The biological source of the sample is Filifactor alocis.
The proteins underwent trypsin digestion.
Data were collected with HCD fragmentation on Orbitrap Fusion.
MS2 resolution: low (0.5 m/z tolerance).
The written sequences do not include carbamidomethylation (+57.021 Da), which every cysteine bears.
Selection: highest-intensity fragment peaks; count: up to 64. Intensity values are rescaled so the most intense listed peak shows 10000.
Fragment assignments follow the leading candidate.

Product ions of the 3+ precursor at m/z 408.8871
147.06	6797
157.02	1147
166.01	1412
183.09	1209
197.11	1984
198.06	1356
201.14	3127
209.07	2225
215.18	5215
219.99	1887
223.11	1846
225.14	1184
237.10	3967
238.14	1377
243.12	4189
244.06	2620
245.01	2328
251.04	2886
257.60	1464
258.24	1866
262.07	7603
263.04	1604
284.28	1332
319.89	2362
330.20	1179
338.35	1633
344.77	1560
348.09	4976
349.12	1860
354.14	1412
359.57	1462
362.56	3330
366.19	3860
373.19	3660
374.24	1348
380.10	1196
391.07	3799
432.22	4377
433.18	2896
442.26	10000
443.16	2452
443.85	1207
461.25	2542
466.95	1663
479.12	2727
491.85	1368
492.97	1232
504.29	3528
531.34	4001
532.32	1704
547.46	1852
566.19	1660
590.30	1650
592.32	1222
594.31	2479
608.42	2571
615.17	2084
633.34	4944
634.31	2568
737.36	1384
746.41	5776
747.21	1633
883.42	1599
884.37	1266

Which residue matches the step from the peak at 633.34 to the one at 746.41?
The peaks are 113.07 apart, matching leucine or isoleucine (L/I) with residue mass 113.08.

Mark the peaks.
147.06 → y1 +K
262.07 → y2 +D
391.07 → y3 +E
504.29 → y4 +L
633.34 → y5 +E
746.41 → y6 +I
883.42 → y7 +H
442.26 → y7++
491.85 → y8++ +V
243.12 → b2 +LE
592.32 → b5 +VHI
225.14 → b2-H2O
461.25 → b4-H2O
215.18 → a2
634.31 → y5 13C

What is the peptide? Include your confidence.
LEVHIELEDK - very strong